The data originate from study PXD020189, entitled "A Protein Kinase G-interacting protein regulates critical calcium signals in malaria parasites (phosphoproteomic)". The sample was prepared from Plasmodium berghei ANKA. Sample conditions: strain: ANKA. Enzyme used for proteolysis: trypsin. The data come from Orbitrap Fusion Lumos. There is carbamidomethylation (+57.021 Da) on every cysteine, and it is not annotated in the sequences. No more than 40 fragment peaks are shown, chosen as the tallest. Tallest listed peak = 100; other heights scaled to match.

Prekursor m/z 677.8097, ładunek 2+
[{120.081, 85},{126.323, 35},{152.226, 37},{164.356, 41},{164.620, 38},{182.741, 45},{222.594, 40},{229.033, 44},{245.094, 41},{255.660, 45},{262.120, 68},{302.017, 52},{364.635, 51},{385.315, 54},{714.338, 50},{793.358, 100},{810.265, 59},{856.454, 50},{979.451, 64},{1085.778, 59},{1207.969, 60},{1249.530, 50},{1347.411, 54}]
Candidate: FNNSVSDSDIEK
How sure: very likely, 90%
Modifications: none; Elemental formula: C56H87N15O24; Theoretical neutral mass: 1353.6048 Da; Precursor error: +0.0 ppm; Intensity explained: 29%; Backbone bonds with an ion: 3 of 11; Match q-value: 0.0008; Protein match: Dynein heavy chain, putative (PBANKA_0214000, A0A509ADV1); Location: 2693-2704; Taxon: Plasmodium berghei; Observed mass: 1353.605 Da
Ion assignments:
[{120.081, 85} Imm-F,{126.323, 35} unassigned,{152.226, 37} unassigned,{164.356, 41} unassigned,{164.620, 38} unassigned,{182.741, 45} unassigned,{222.594, 40} unassigned,{229.033, 44} unassigned,{245.094, 41} b2-NH3,{255.660, 45} unassigned,{262.120, 68} b2,{302.017, 52} unassigned,{364.635, 51} unassigned,{385.315, 54} unassigned,{714.338, 50} unassigned,{793.358, 100} y7,{810.265, 59} unassigned,{856.454, 50} unassigned,{979.451, 64} y9,{1085.778, 59} unassigned,{1207.969, 60} unassigned,{1249.530, 50} unassigned,{1347.411, 54} unassigned]